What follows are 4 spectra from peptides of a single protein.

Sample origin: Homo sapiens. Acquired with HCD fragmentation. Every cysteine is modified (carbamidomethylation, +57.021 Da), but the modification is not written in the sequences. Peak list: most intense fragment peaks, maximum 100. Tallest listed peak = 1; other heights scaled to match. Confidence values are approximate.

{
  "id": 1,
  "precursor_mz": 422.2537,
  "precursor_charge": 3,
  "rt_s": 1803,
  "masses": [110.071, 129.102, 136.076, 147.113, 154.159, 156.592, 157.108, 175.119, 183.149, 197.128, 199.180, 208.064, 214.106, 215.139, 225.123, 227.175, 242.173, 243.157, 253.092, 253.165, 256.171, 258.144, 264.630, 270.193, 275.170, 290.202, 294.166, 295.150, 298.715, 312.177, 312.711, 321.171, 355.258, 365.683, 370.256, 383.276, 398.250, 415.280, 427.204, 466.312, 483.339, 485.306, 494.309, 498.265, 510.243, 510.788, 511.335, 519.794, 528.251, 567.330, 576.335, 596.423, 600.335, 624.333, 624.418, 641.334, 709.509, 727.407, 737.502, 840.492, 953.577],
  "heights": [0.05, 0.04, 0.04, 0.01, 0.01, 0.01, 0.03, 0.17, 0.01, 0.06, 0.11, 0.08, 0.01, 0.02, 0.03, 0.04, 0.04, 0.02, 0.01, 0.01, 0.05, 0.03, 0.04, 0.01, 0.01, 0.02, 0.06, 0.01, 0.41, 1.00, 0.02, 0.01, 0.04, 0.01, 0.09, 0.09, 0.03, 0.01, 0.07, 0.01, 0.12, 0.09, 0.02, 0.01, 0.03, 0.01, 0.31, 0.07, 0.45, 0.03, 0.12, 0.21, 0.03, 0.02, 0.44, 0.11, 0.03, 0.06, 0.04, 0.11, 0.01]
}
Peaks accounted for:
mz,ion
110.071,imm H
156.592,y2²⁺
157.108,y1-H2O
175.119,y1
197.128,internal-IT-H2O
199.180,a2
214.106,y3²⁺
215.139,internal-IT
227.175,b2
253.092,internal-DH
256.171,b4²⁺
264.630,y4²⁺
270.193,internal-LR
294.166,y2-H2O
295.150,y2-NH3
312.177,y2
312.711,b5²⁺
321.171,y5²⁺
383.276,b3
398.250,internal-LRQ
427.204,y3
483.339,a4
494.309,b4-NH3
510.243,y4-H2O
510.788,y8-H2O²⁺
511.335,b4
519.794,y8²⁺
528.251,y4
567.330,y9-H2O²⁺
576.335,y9²⁺
596.423,a5
624.418,b5
641.334,y5
709.509,a6
737.502,b6
953.577,b8
Suggested sequence: LLRQIITDHR (secure)

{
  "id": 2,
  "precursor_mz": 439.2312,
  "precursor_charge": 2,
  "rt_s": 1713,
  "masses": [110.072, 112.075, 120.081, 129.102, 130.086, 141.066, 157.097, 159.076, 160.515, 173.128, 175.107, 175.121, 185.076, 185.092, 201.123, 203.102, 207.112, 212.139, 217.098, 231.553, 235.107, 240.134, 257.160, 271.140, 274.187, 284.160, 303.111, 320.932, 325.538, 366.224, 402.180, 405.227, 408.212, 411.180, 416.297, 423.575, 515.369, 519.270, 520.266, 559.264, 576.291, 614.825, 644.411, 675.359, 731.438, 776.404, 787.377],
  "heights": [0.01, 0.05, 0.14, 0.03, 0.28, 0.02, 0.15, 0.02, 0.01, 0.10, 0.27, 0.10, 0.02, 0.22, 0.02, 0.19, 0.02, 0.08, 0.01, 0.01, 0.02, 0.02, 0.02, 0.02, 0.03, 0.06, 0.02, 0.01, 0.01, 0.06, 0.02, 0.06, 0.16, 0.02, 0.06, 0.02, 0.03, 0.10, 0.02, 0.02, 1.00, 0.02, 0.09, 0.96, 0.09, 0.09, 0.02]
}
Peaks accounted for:
mz,ion
129.102,internal-VG-CO
157.097,internal-VG
173.128,internal-TV-CO
175.107,a2
175.121,y1
185.092,b2-H2O
201.123,internal-TV
203.102,b2
257.160,y2-NH3
271.140,internal-VGN
274.187,y2
284.160,b3-H2O
303.111,internal-GNM
402.180,internal-VGNM
405.227,y3
519.270,y4
559.264,y5-NH3
576.291,y5
675.359,y6
776.404,y7
Suggested sequence: TTVGNMVR (secure)

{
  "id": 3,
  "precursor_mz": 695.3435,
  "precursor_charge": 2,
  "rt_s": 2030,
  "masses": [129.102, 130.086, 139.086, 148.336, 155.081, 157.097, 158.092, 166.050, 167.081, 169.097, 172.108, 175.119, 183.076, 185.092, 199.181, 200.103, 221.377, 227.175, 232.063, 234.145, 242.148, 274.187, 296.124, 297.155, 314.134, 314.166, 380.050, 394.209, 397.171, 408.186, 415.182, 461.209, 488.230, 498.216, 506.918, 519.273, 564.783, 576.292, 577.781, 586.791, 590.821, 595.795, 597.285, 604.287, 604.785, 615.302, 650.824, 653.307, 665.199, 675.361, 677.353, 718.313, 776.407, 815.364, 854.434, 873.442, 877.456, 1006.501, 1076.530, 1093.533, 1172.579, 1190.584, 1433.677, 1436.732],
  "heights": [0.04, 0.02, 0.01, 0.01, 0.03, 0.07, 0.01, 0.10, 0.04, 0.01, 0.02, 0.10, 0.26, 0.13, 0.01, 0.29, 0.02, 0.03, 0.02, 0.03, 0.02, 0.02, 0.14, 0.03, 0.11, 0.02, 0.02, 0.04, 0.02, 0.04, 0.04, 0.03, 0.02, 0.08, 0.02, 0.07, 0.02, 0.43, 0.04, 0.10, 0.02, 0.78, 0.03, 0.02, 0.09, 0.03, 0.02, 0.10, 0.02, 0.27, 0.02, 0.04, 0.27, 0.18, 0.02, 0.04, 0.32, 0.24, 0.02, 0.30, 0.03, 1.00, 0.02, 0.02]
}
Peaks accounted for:
mz,ion
129.102,internal-VG-CO
157.097,internal-VG
158.092,y1-NH3
167.081,internal-PS-H2O
172.108,a2
175.119,y1
183.076,b2-NH3
185.092,internal-PS
200.103,b2
274.187,y2
296.124,internal-PSE-H2O
297.155,b3
314.134,internal-PSE
415.182,internal-PSET
519.273,y4
576.292,y5
586.791,y11-H2O²⁺
595.795,y11²⁺
615.302,internal-PSETTV
650.824,y12-H2O²⁺
675.361,y6
776.407,y7
877.456,y8
1006.501,y9
1093.533,y10
1172.579,y11-H2O
1190.584,y11
Suggested sequence: AQPSETTVGNMVR (secure)

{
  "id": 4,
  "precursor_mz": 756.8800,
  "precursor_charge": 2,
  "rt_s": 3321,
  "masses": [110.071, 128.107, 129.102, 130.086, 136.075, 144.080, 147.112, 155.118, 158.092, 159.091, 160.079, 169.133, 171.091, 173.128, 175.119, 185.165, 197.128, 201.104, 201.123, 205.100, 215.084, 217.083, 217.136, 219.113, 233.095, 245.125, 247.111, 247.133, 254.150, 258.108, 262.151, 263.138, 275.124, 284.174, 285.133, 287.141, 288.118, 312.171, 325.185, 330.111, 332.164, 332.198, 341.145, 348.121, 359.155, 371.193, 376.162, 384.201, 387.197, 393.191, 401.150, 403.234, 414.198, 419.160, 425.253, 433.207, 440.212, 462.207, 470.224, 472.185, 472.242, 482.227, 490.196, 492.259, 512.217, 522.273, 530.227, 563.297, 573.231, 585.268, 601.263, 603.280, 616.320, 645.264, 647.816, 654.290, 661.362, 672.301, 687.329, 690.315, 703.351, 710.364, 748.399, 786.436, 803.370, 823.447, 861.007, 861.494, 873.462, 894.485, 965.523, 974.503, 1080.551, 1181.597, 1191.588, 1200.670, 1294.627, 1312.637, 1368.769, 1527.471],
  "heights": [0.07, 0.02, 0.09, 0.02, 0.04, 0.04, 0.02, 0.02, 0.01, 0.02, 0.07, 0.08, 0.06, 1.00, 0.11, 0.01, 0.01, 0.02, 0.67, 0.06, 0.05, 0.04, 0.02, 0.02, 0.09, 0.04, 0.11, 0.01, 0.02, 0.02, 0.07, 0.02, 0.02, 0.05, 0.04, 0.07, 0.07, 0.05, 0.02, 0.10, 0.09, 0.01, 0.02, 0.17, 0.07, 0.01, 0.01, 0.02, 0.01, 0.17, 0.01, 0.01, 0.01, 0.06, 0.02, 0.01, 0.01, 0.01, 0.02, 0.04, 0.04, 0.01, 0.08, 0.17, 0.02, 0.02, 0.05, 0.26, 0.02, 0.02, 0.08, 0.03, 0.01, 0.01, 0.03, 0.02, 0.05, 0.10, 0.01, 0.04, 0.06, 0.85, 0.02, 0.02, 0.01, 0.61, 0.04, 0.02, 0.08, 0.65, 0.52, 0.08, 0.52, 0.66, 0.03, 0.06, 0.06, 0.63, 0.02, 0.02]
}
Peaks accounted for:
mz,ion
158.092,y1-NH3
173.128,a2
175.119,y1
201.123,b2
205.100,internal-MT-CO
215.084,internal-MT-H2O
217.083,internal-TD
219.113,internal-FA
233.095,internal-MT
245.125,y2-NH3
258.108,internal-DAA
262.151,y2
288.118,internal-TDA
330.111,internal-MTD-H2O
332.164,b3
332.198,internal-AIF
348.121,internal-MTD
359.155,internal-TDAA
371.193,internal-DAAI
376.162,y3-NH3
393.191,y3
403.234,internal-AAIF
419.160,internal-MTDA
433.207,b4
492.259,y4
530.227,b5-H2O
563.297,y5
601.263,b6-H2O
647.816,y12-H2O²⁺
672.301,b7-H2O
690.315,b7
710.364,y6
823.447,y7
894.485,y8
965.523,y9
1080.551,y10
1181.597,y11
1294.627,y12-H2O
1312.637,y12
Suggested sequence: TVMTDAAIFAVMSR (secure)

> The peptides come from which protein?
Translation initiation factor eIF2B subunit beta (EIF2B2, P49770).

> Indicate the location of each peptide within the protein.
LLRQIITDHR (41-50), AQPSETTVGNMVR (71-83), TTVGNMVR (76-83), TVMTDAAIFAVMSR (215-228).

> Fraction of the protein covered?
Coverage = 37/351 residues = 11%.